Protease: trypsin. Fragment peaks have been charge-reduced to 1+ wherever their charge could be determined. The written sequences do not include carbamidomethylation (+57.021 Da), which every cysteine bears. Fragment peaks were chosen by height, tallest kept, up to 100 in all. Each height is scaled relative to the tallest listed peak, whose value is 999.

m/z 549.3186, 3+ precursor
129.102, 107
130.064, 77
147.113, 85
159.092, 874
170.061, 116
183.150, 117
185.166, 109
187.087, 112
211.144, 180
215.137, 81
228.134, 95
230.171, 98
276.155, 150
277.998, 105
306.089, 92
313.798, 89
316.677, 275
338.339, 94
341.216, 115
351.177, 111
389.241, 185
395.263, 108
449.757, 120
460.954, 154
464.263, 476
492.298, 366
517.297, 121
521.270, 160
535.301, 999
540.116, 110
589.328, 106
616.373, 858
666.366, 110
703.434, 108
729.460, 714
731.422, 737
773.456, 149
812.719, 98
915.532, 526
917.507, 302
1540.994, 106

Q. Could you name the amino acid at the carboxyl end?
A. Lysine (K)

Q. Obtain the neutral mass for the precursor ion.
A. (m/z − 1.00728) × 3 = 1644.934 Da.

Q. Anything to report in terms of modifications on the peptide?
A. No, none.

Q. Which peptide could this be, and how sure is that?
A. NVHLAPVWLVQLEK, secure, 99%

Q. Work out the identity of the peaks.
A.
y1-18	129.10
y1	147.11
immonium W	159.09
int(VQ)	228.13
y2	276.16
b6^2	316.68
b3	351.18
y3	389.24
y7-17^2	449.76
b4	464.26
y4	517.30
b5	535.30
y5	616.37
y6	729.46
b7	731.42
y7	915.53
b8	917.51

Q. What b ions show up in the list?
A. b3, b4, b5, b6, b7 and b8.

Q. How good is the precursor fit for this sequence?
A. The expected m/z is 549.3190, making the error -0.7 ppm.

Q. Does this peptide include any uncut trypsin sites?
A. No, none.

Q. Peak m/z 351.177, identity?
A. The signal at m/z 351.177 corresponds to b3, namely the first 3 residues (NVH), charge 1+.